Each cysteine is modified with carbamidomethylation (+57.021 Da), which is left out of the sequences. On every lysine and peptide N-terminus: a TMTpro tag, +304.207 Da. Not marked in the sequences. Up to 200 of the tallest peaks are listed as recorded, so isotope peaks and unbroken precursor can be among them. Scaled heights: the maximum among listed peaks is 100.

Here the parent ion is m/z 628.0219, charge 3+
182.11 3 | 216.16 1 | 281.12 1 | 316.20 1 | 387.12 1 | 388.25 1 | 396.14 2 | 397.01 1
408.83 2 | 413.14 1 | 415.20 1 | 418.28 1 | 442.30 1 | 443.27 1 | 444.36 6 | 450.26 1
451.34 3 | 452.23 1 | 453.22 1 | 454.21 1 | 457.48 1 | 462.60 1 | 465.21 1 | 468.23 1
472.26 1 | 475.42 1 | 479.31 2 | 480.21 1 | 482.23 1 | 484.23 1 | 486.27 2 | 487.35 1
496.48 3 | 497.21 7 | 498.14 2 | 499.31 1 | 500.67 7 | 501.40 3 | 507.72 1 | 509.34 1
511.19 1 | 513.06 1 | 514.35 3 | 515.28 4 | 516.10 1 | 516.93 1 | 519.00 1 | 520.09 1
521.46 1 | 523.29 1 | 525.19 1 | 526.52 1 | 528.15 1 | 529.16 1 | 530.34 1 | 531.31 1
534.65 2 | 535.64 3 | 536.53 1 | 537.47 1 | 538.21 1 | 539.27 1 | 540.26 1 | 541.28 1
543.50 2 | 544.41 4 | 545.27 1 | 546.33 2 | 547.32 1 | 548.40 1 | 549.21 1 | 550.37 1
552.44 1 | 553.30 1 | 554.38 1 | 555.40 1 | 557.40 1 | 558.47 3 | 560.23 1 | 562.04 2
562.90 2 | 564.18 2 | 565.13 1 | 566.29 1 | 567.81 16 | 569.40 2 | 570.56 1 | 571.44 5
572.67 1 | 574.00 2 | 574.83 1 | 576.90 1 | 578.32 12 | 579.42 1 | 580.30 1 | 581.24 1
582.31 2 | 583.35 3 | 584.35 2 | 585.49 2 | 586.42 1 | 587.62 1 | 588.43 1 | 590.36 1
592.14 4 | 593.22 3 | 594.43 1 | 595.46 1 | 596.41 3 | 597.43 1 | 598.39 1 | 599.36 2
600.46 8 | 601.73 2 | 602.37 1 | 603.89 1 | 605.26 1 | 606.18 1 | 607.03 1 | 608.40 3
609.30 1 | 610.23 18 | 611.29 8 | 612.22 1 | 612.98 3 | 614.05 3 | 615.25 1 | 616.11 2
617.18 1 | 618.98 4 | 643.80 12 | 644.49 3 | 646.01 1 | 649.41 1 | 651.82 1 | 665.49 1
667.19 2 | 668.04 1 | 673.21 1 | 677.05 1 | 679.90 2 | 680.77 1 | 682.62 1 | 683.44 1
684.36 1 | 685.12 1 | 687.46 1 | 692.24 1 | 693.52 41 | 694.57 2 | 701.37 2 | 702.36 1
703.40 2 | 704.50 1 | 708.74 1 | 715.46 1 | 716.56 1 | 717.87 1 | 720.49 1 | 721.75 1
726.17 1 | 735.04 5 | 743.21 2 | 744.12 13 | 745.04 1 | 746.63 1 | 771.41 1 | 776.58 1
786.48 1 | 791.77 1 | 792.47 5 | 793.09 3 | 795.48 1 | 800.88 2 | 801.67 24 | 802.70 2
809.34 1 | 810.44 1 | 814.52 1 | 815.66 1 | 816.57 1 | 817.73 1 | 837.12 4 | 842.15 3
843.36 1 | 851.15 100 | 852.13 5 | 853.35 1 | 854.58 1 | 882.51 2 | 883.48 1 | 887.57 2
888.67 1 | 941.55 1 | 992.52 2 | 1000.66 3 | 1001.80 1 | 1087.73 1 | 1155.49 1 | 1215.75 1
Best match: GLIDLALSQAVTDVY - 90%
Modifications: only the fixed ones
Calculated mass: 1881.0420 Da
Error: +1.0 ppm
Explained intensity: 44%
Bonds covered: 9 of 14
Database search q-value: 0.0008
Protein's organism: Homo sapiens
Specificity: one end was not made by the enzyme
Stretches of unproven order: G1-A6
Ions assigned: 182.11 [y1], 497.21 [y4], 596.41 [y5], 887.57 [b6], 1000.66 [b7], 544.41 [b8^2], 608.40 [b9^2], 643.80 [b10^2], 693.52 [b11^2], 744.12 [b12^2], 801.67 [b13^2], 851.15 [b14^2], 578.32 [y5-H2O], 498.14 [y4 M+1], 579.42 [y5-H2O M+1], 597.43 [y5 M+1], 888.67 [b6 M+1], 1001.80 [b7 M+1]

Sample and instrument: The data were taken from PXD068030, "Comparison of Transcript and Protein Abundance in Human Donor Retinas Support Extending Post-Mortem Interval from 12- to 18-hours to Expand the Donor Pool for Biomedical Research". Organism: Homo sapiens. The sample: material: retina (macular punch inferior to fovea); mixed in multiplex: post-mortem interval 12 h and 18 h, 7 donors; fraction: high pH fraction 29% acetonitrile. For digestion, trypsin was used. Fragmentation by CID; spectra measured on Orbitrap Eclipse. Fragment masses are of low resolution, good to about 0.5 m/z.